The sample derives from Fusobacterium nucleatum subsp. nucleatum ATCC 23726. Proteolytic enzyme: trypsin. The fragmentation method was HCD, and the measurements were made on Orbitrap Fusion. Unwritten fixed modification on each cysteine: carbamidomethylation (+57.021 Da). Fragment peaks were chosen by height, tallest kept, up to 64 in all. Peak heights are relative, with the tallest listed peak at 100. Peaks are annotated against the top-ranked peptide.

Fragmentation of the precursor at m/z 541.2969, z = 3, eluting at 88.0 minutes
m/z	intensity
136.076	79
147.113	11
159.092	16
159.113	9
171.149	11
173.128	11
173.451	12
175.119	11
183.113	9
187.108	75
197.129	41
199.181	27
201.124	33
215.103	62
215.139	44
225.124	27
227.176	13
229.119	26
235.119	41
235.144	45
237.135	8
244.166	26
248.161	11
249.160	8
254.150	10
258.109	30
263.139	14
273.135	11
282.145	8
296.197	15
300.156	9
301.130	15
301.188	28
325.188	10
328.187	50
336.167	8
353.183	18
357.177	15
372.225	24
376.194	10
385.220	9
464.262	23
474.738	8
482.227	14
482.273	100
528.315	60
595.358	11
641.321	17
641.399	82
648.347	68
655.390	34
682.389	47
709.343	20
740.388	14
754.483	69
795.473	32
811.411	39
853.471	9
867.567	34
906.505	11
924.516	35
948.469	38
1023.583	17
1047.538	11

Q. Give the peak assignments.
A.
y1	147.113
y2	248.161
y3	385.220
y4	482.273
y5	595.358
y6	682.389
y7	795.473
y8	924.516
y9	1023.583
b3	300.156
y4-H2O	464.262
y8-H2O	906.505
b2-H2O	225.124
b3-H2O	282.145
b4-H2O	353.183
b5-H2O	482.227
a2	215.139
int GAE	258.109
int EVV	328.187
int PHT	336.167
int GAEV	357.177

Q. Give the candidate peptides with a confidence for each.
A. ELGAEVVEISLPHTK
Probability correct: 99%
Looks chimeric with: VYLSLVHYPVYNR/3 at m/z 541.63, with y1 175.119, b2 263.139, y5 648.347, y6 811.411, y7 948.469, y8 1047.538